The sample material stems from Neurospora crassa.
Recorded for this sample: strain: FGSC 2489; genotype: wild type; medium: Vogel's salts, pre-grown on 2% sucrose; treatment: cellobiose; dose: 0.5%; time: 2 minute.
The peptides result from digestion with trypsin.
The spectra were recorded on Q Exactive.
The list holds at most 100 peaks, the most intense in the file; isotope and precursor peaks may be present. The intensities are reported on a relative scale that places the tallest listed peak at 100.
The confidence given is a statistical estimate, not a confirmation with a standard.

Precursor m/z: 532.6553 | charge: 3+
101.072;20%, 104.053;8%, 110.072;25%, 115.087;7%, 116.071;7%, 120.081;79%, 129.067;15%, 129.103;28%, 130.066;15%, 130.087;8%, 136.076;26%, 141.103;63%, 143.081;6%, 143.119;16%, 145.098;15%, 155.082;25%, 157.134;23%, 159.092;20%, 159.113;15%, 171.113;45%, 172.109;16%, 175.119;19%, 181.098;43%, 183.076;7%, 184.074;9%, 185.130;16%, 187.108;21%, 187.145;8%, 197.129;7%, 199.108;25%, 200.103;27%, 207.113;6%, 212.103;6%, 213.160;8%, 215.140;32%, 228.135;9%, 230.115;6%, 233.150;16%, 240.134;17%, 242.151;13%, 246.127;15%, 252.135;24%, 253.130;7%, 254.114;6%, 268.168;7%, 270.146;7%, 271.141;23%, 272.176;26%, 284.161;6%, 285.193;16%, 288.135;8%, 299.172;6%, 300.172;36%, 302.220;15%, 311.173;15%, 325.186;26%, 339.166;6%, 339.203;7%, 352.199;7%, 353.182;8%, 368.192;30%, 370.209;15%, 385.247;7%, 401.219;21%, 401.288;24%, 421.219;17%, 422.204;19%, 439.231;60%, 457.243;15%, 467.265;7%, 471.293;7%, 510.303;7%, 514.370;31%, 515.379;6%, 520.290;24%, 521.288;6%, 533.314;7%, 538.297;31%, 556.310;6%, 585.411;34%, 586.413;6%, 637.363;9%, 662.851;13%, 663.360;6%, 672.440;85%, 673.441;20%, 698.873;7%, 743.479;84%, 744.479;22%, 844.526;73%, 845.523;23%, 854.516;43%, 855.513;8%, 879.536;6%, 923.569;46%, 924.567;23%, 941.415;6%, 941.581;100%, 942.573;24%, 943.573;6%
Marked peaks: y2 302.220; y3 401.288; y4 514.370; y5 585.411; y6 672.440; y7 743.479; y8 844.526; y9 941.581; y9^2+ 471.293; b2 200.103; b3 271.141; b4 370.209; b5 457.243; b6 556.310; y2-NH3 285.193; y9-H2O 923.569; b2-NH3 183.076; b3-H2O 253.130; b3-NH3 254.114; b4-H2O 352.199; b4-NH3 353.182; b5-H2O 439.231; b6-H2O 538.297; b7-H2O 637.363; a1 101.072; a2 172.109; internal ASA-H2O 212.103; internal ASA 230.115; internal AAV 242.151; internal PTA-H2O 252.135; internal PTA 270.146; internal VSVV 385.247; y5 isotope 586.413; y6 isotope 673.441; y7 isotope 744.479; y8 isotope 845.523; y9-H2O isotope 924.567
Proposed peptide: QAAVSVVPTASALVIR[Methyl]
Conf.: fair, 80%
Other possibilities: none of these, speculative, 20%
Observed mass: 1594.944 Da